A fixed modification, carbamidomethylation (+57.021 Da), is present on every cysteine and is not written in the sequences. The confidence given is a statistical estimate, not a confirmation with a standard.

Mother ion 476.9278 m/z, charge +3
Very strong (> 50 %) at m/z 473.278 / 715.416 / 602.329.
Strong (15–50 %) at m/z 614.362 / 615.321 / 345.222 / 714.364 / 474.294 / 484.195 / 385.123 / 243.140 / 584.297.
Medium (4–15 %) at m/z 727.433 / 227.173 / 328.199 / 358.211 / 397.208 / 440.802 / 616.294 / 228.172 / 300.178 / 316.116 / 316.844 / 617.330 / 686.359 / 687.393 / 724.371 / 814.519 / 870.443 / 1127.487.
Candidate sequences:
1. LSAEDVVLEGAGLR, probability 0.90
Calculated monoisotopic mass: 1427.7620 Da
Mass error: -0.3 ppm
Intensity explained: 51%
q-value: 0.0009
Precursor neutral mass: 1427.762 Da
Residues the ladder does not order: L1-V7, G10-A11, G12-R14
Identified fragments: y3 at 345.222, y5 at 473.278, y6 at 602.329, y7 at 715.416, y7++ at 358.211, b7 at 714.364, y3-NH3 at 328.199, int(AED) at 316.116

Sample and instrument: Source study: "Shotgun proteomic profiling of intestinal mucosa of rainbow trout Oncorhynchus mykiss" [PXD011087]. The sample was sourced from Oncorhynchus mykiss. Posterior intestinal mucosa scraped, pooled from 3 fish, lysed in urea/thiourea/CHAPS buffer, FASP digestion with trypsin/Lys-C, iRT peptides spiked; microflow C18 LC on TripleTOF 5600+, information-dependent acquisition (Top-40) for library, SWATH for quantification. Experimental condition: material: posterior intestinal mucosa; treatment: mock exposure (sterile tryptic soya broth); time: 3 days post exposure; extract: FASP tryptic digest. Enzymatic digestion was performed using trypsin. The peptides were measured on TripleTOF 5600.